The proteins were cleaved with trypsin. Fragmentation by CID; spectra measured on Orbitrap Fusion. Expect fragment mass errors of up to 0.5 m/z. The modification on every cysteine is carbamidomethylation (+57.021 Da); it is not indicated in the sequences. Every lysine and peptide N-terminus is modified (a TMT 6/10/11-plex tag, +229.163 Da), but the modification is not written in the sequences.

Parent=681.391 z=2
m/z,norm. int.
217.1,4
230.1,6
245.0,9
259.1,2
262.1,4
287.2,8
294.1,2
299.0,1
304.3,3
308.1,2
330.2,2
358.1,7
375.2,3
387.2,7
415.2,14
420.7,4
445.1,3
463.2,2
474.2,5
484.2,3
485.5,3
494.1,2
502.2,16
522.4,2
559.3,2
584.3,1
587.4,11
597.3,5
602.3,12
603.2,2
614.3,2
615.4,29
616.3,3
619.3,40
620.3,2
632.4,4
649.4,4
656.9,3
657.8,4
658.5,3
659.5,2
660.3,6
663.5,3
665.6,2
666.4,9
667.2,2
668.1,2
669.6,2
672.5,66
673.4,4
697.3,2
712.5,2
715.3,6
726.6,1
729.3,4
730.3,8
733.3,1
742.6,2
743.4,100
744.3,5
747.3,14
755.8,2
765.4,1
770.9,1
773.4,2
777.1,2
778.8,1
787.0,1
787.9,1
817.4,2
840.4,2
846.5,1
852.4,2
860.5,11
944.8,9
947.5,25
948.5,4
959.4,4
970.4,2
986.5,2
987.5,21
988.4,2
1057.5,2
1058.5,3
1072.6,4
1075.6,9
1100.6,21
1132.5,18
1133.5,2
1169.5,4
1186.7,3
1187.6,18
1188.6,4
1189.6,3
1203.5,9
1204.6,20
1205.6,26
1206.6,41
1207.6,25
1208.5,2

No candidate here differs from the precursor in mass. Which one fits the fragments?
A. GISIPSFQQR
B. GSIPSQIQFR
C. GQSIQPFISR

GQSIQPFISR, labeled C. Ion types: b and y; matched: 5 for A, 6 for B and 18 for C.

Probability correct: 0.99
Annotation: y2 at 262.1 | y3 at 375.2 | y4 at 522.4 | y5 at 619.3 | y6 at 747.3 | y7 at 860.5 | y8 at 947.5 | y9 at 1075.6 | b1 at 287.2 | b2 at 415.2 | b3 at 502.2 | b4 at 615.4 | b5 at 743.4 | b7 at 987.5 | b8 at 1100.6 | b9 at 1187.6 | y2-NH3 at 245.0 | y3-NH3 at 358.1 | y5-NH3 at 602.3 | y6-H2O at 729.3 | y6-NH3 at 730.3 | y9-NH3 at 1058.5 | b3-H2O at 484.2 | b4-H2O at 597.3 | b7-NH3 at 970.4 | b9-H2O at 1169.5 | a2 at 387.2 | a4 at 587.4 | a8 at 1072.6 | parent-H2O^2+ at 672.5 | y5-NH3 isotope at 603.2 | b4 isotope at 616.3 | y5 isotope at 620.3 | b5 isotope at 744.3 | y8 isotope at 948.5 | b7 isotope at 988.4 | b9 isotope at 1188.6